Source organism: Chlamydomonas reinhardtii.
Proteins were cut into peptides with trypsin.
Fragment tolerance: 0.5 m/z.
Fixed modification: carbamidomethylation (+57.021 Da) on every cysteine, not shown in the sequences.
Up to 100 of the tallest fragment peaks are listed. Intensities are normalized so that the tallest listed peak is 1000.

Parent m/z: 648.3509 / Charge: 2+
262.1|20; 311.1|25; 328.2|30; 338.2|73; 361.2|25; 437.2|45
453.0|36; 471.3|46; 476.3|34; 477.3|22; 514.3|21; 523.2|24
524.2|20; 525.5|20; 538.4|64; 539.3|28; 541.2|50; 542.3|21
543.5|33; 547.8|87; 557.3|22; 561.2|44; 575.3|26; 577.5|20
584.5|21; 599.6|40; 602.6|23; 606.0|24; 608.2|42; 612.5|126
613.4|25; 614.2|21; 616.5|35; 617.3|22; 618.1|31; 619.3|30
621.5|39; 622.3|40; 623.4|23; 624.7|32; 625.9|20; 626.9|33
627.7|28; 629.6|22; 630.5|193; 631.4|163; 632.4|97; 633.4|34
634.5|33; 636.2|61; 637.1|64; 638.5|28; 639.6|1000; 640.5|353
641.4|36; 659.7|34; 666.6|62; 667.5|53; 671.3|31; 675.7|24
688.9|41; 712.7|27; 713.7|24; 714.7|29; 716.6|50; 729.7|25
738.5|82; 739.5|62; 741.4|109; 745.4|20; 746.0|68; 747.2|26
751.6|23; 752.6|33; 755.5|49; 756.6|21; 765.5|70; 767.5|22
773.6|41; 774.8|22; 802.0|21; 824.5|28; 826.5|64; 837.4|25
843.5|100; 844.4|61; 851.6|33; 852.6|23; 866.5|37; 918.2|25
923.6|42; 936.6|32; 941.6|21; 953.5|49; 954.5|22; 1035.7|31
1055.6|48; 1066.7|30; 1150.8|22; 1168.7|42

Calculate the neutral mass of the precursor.
In daltons, 1294.687, from (m/z − 1.00728) × 2.

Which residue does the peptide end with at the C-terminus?
Arginine (R).

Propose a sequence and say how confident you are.
QTLSQVTTVYR
P(correct): 99%

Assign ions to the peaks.
prec-H2O 2+ = 639.6 | b7-NH3 = 741.4 | y6 = 738.5 | y2 = 338.2 | y4 = 538.4 | y8 = 953.5 | y7 = 866.5 | y9 = 1066.7 | y4 M+1 = 539.3 | y8 M+1 = 954.5 | b9-NH3 = 941.6

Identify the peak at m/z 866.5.
m/z 866.5: y7, the last 7 residues (QVTTVYR), charge 1+.

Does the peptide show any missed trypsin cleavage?
There are none.

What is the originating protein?
C2 NT-type domain-containing protein (CHLRE_09g392655v5, A0A2K3DEA8), residues 63 to 73.